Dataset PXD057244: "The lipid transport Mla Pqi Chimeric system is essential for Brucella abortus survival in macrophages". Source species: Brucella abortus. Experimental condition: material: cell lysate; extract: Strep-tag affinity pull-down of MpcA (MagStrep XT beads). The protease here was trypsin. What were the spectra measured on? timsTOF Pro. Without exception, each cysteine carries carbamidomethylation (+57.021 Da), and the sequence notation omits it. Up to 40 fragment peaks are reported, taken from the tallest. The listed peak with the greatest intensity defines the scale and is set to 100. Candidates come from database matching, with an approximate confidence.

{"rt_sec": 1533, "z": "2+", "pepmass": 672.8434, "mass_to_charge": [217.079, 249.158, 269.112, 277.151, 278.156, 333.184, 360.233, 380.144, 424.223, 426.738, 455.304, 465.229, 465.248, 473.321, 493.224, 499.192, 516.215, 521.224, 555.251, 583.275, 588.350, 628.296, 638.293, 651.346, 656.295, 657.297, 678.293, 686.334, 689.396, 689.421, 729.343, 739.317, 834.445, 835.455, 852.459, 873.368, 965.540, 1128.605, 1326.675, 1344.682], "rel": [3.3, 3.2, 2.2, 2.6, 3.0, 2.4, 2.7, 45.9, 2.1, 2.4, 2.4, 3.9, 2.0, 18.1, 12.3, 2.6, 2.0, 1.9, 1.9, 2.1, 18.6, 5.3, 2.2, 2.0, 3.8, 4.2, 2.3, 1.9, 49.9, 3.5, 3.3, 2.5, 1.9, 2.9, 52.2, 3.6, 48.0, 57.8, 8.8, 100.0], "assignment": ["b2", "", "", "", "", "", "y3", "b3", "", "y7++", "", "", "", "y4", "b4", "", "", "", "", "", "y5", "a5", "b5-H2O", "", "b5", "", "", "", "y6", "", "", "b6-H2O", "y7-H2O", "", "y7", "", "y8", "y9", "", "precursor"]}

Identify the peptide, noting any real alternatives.
SEYLYTDLGKR, probability 99%

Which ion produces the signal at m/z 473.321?
m/z 473.321 = y4; the last 4 residues (LGKR), charge 1+.